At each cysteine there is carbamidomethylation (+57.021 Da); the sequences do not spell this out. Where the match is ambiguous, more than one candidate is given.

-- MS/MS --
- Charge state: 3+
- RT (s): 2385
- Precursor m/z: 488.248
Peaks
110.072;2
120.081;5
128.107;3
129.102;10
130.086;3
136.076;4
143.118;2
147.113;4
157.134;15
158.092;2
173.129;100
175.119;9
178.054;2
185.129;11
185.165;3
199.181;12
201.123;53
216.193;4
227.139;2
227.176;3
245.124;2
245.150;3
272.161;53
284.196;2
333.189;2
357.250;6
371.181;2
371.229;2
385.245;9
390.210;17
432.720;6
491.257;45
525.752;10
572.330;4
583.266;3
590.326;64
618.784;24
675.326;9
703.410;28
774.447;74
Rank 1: LLADADQERFER 90%
Modified residues: none
Monoisotopic mass: 1461.7212 Da
Matched intensity: 14%
Bond coverage: 6 of 11
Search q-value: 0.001
Observed mass: 1461.722 Da
Residues the ladder does not order: A5-D6, Q7-E11
Annotation: y1 = 175.12; y6(2+) = 432.72; y8(2+) = 525.75; y9(2+) = 583.27; y10(2+) = 618.78; y11(2+) = 675.33; b2 = 227.18; y1-17 = 158.09; a2 = 199.18; immonium F = 120.08

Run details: Material from Ectocarpus siliculosus was analysed. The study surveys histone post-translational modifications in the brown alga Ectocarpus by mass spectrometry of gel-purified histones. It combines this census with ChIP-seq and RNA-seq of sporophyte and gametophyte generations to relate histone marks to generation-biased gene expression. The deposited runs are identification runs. Protein digestion was performed with trypsin. Precursors were fragmented using HCD; instrument: Q Exactive HF-X.